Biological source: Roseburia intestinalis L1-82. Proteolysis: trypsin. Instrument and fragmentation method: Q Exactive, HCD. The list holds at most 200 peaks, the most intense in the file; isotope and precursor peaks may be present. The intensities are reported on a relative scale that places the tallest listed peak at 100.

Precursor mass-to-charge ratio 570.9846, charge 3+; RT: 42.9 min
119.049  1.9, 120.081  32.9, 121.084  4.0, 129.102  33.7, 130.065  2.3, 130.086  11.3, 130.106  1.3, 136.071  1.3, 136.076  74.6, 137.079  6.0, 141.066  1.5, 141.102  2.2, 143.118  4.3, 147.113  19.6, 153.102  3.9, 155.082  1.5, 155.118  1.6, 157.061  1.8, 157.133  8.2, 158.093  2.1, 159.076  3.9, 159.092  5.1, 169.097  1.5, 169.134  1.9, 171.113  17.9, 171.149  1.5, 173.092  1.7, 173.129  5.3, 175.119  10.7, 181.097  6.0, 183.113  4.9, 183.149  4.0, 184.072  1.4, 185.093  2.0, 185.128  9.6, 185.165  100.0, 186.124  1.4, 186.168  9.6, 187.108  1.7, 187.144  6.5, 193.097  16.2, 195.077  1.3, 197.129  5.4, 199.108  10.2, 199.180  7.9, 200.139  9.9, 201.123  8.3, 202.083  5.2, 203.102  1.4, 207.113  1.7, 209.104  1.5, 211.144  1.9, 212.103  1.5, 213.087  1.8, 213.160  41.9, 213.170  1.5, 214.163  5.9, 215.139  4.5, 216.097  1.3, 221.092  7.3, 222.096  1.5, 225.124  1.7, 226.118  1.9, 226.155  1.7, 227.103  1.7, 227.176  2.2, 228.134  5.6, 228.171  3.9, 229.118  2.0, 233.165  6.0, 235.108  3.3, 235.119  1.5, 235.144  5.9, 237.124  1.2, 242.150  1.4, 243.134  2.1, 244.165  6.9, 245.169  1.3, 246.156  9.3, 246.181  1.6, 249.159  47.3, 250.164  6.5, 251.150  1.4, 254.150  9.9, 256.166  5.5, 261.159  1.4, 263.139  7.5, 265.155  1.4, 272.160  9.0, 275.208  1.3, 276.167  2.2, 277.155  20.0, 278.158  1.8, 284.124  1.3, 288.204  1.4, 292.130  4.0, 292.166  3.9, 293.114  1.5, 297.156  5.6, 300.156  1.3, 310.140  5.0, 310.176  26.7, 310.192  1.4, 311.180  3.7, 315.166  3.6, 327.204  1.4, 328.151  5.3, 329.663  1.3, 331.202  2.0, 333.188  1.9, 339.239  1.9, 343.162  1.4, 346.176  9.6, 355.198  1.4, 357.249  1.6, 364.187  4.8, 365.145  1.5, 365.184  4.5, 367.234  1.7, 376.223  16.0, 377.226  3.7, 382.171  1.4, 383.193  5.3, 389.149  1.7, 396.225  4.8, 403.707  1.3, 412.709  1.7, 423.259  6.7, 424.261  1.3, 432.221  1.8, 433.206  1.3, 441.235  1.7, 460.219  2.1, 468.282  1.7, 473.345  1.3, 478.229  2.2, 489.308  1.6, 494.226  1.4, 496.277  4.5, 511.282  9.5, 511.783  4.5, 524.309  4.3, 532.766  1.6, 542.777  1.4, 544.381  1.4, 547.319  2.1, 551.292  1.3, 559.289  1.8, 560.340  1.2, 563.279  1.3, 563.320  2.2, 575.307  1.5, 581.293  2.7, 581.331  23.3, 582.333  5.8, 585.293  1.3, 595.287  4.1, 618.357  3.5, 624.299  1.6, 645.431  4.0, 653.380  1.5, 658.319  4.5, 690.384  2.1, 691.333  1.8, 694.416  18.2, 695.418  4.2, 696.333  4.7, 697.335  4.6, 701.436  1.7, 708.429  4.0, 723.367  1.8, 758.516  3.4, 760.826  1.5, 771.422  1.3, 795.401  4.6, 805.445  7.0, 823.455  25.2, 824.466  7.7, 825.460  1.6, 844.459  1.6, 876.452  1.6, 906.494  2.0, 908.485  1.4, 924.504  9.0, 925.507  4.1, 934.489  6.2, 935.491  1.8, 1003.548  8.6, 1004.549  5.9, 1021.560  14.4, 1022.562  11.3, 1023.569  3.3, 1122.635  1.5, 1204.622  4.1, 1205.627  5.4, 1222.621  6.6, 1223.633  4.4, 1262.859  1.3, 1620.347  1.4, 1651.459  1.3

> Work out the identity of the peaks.
147.11 is y1 +K, 310.18 is y2 +Y, 423.26 is y3 +I, 524.31 is y4 +T, 581.33 is y5 +G, 694.42 is y6 +L, 823.46 is y7 +E, 924.50 is y8 +T, 1021.56 is y9 +P, 511.28 is y9^2+, 1222.62 is y11 +SN, 213.16 is b2 +LV, 376.22 is b3 +Y, 489.31 is b4 +I, 690.38 is b6 +SN, 129.10 is y1-18, 130.09 is y1-17, 292.17 is y2-18, 563.32 is y5-18, 805.45 is y7-18, 906.49 is y8-18, 1003.55 is y9-18, 1204.62 is y11-18, 185.17 is a2, 141.07 is GT-18 internal, 143.12 is LG-28 internal, 159.08 is GT internal, 171.11 is LG internal, 173.13 is IS-28 internal, 181.10 is PT-18 internal, 183.11 is IS-18 internal, 184.07 is SN-18 internal, 187.14 is TI-28 internal, 197.13 is TI-18 internal, 199.11 is PT internal, 201.12 is IS internal, 202.08 is SN internal, 212.10 is NP internal, 215.14 is TI internal, 225.12 is EL-18 internal, 235.14 is VY-28 internal, 243.13 is EL internal, 249.16 is YI-28 internal, 254.15 is LGT-18 internal, 263.14 is VY internal, 272.16 is LGT internal, 277.16 is YI internal, 297.16 is ISN-18 internal, 300.16 is ELG internal, 310.14 is PTE-18 internal, 315.17 is ISN internal, 328.15 is PTE internal, 346.18 is YIS-18 internal, 364.19 is YIS internal, 441.24 is PTEL internal, 478.23 is YISN internal, 136.08 is Imm-Y, 130.11 is y1-18 13C, 137.08 is Imm-Y 13C, 186.17 is a2 13C, 214.16 is b2 13C, 250.16 is YI-28 internal 13C, 278.16 is YI internal 13C, 311.18 is y2 13C, 377.23 is b3 13C, 424.26 is y3 13C, 511.78 is y9^2+ 13C, 582.33 is y5 13C, 695.42 is y6 13C, 925.51 is y8 13C, 1004.55 is y9-18 13C, 1022.56 is y9 13C, 1023.57 is y9 13C2, 1205.63 is y11-18 13C, 1223.63 is y11 13C

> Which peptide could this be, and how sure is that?
LVYISNPTELGTIYK
Chance of being right: 99%